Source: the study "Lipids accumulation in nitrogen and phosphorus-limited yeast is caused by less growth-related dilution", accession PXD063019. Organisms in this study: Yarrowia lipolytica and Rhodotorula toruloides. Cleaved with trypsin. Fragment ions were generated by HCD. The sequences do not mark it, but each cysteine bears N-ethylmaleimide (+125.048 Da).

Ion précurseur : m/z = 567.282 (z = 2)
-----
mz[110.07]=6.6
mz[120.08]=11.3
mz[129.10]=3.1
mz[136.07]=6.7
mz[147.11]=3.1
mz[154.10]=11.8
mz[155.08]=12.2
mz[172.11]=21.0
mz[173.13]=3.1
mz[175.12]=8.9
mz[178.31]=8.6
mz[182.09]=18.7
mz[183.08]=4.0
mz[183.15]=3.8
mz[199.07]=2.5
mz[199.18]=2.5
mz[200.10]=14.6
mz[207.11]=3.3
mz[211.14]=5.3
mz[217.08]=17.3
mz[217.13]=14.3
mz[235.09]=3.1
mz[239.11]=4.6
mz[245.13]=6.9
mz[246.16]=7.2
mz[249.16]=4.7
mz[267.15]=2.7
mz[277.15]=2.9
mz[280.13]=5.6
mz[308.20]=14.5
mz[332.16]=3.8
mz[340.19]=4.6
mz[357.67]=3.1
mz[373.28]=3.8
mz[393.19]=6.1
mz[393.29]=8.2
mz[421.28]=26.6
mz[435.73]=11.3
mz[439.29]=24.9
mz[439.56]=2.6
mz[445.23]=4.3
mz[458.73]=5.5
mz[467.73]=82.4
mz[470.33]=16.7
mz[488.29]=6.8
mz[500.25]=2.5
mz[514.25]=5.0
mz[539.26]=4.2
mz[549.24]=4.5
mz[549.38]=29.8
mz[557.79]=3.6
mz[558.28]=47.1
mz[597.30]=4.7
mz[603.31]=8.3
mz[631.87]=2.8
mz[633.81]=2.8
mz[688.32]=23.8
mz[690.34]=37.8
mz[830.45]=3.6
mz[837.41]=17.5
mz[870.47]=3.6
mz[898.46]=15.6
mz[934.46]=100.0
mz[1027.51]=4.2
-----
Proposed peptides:
- QAPFSDELAR [firm, 99%]
Modifications: none
Formula: C49H76N14O17
Calculated monoisotopic mass: 1132.5513 Da
Matched intensity: 55%
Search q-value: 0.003
Precursor neutral mass: 1132.549 Da
Specificity: one end was not made by the enzyme
Explained peaks:
-----
mz[110.07]=6.6 <?>
mz[120.08]=11.3 <immonium F>
mz[129.10]=3.1 <?>
mz[136.07]=6.7 <?>
mz[147.11]=3.1 <?>
mz[154.10]=11.8 <?>
mz[155.08]=12.2 <?>
mz[172.11]=21.0 <a2>
mz[173.13]=3.1 <?>
mz[175.12]=8.9 <y1>
mz[178.31]=8.6 <?>
mz[182.09]=18.7 <b2-H2O>
mz[183.08]=4.0 <b2-NH3>
mz[183.15]=3.8 <?>
mz[199.07]=2.5 <?>
mz[199.18]=2.5 <?>
mz[200.10]=14.6 <b2>
mz[207.11]=3.3 <?>
mz[211.14]=5.3 <?>
mz[217.08]=17.3 <?>
mz[217.13]=14.3 <internal PF-CO>
mz[235.09]=3.1 <?>
mz[239.11]=4.6 <?>
mz[245.13]=6.9 <internal PF>
mz[246.16]=7.2 <y2>
mz[249.16]=4.7 <?>
mz[267.15]=2.7 <?>
mz[277.15]=2.9 <?>
mz[280.13]=5.6 <b3-NH3>
mz[308.20]=14.5 <?>
mz[332.16]=3.8 <internal PFS>
mz[340.19]=4.6 <?>
mz[357.67]=3.1 <?>
mz[373.28]=3.8 <?>
mz[393.19]=6.1 <?>
mz[393.29]=8.2 <?>
mz[421.28]=26.6 <?>
mz[435.73]=11.3 <?>
mz[439.29]=24.9 <?>
mz[439.56]=2.6 <?>
mz[445.23]=4.3 <?>
mz[458.73]=5.5 <y8-H2O 2+>
mz[467.73]=82.4 <y8 2+>
mz[470.33]=16.7 <?>
mz[488.29]=6.8 <y4>
mz[500.25]=2.5 <?>
mz[514.25]=5.0 <?>
mz[539.26]=4.2 <?>
mz[549.24]=4.5 <?>
mz[549.38]=29.8 <?>
mz[557.79]=3.6 <?>
mz[558.28]=47.1 <precursor-H2O 2+>
mz[597.30]=4.7 <?>
mz[603.31]=8.3 <y5>
mz[631.87]=2.8 <?>
mz[633.81]=2.8 <?>
mz[688.32]=23.8 <?>
mz[690.34]=37.8 <y6>
mz[830.45]=3.6 <?>
mz[837.41]=17.5 <y7>
mz[870.47]=3.6 <?>
mz[898.46]=15.6 <?>
mz[934.46]=100.0 <y8>
mz[1027.51]=4.2 <?>
-----